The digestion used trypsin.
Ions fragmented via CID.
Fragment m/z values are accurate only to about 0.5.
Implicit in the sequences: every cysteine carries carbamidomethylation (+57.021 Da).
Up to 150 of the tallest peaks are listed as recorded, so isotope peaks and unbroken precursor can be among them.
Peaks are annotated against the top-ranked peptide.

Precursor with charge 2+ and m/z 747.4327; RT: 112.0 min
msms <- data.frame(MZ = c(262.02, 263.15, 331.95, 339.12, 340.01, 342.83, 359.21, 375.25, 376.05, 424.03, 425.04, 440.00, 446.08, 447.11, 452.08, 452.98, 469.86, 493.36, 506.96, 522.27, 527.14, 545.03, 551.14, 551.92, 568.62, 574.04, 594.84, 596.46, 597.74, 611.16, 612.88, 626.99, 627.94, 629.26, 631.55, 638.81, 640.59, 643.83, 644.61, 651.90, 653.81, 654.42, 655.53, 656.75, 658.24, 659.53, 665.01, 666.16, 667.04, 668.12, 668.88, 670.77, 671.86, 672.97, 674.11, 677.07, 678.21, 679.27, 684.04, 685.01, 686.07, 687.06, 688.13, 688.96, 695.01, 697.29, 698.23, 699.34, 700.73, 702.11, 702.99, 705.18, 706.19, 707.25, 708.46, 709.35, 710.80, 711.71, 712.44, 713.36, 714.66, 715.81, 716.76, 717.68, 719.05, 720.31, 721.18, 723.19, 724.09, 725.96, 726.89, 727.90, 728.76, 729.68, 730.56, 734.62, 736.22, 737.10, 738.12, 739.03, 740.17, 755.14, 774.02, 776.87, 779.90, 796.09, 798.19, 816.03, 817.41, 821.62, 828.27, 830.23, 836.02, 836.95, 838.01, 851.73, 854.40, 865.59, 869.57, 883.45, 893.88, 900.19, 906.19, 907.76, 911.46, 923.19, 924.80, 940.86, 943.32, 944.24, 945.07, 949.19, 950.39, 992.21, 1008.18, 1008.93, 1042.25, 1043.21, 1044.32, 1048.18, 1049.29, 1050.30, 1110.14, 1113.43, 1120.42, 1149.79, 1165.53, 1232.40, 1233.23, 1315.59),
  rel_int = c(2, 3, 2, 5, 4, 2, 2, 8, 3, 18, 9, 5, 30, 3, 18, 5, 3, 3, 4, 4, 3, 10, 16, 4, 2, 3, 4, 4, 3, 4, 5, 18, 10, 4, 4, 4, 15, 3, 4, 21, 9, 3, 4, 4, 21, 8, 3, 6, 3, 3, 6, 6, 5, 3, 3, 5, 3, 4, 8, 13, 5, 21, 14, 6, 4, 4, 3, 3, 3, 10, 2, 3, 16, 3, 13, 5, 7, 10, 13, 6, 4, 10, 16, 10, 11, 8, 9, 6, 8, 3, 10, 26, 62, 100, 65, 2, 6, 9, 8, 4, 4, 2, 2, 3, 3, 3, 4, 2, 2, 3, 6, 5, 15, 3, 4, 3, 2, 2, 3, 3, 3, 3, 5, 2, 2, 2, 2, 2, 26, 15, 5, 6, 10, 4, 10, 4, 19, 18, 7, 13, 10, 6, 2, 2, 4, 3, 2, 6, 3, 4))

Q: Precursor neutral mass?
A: 1492.851 Da, i.e. (m/z − 1.00728) × 2.

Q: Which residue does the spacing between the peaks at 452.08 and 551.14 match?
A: The observed gap, 99.06, agrees with the residue mass of valine (V), 99.07.

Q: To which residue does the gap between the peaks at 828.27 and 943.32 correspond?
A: Peak-to-peak difference 115.05; matches aspartate (D), residue mass 115.03.

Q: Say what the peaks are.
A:
ion	m/z
y2	262.02
a5	424.03
y4	446.08
y4 iso1	447.11
b5	452.08
b5 iso1	452.98
y5-H2O	527.14
y5	545.03
b6	551.14
y6	658.24
b7	666.16
b7 iso1	667.04
b8	737.10
y8	828.27
y9	943.32
y9 iso1	944.24

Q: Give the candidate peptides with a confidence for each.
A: [-17.0265]-QGLGIVDAVLVALDK (firm, 99%)

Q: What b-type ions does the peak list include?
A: b5, b6, b7 and b8.